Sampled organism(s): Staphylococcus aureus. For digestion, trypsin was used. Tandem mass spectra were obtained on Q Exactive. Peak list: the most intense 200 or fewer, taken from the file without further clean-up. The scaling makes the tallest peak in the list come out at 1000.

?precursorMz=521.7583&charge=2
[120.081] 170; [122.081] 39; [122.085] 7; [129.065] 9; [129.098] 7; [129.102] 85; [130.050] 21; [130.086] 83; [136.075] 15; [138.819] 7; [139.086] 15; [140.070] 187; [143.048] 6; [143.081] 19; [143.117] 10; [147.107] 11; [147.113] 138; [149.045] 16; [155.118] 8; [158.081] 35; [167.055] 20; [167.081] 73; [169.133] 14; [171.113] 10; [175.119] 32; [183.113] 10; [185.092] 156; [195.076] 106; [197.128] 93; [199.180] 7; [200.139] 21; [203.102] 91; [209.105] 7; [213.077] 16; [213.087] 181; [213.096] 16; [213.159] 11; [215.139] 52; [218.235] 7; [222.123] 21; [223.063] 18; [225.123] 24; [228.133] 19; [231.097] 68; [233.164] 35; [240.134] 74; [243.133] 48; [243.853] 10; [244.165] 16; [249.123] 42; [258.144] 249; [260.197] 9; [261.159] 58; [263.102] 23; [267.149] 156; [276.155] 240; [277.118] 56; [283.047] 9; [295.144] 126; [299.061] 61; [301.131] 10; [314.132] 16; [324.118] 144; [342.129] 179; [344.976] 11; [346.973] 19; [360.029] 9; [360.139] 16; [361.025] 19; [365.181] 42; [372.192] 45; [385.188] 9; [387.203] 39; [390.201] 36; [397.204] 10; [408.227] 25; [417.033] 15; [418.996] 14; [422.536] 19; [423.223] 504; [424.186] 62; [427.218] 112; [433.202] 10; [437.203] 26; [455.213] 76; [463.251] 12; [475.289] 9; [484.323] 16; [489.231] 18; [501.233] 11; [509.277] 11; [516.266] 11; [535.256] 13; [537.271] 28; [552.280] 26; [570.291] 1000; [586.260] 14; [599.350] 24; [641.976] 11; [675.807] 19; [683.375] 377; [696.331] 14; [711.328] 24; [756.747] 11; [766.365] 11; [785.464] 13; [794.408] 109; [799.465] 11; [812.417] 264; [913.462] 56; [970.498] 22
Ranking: {"ETEIFFEK": "99%"}
PTMs: none
Elemental formula: C49H71N9O16
Precursor mass error: +0.2 ppm
Intensity explained: 69%
Protein: Nucleotide-binding protein SAV0765 (SAV0765, P67108)
Organism: Staphylococcus aureus
Stretches of unproven order: none
Assignments: y1 (147.113) | y2 (276.155) | y3 (423.223) | y4 (570.291) | y5 (683.375) | y6 (812.417) | y7 (913.462) | b2 (231.097) | b3 (360.139) | y1-H2O (129.102) | y1-NH3 (130.086) | y2-H2O (258.144) | y4-H2O (552.280) | y6-H2O (794.408) | b2-H2O (213.087) | b3-H2O (342.129) | b4-H2O (455.213) | a2 (203.102) | EI-CO internal (215.139) | EI-H2O internal (225.123) | IF-CO internal (233.164) | EI internal (243.133) | FE-CO internal (249.123) | IF internal (261.159) | FF-CO internal (267.149) | FE internal (277.118) | FF internal (295.144) | EIF-H2O internal (372.192) | EIF internal (390.201) | IFF internal (408.227) | FFE internal (424.186) | EIFF internal (537.271) | imm(F) (120.081)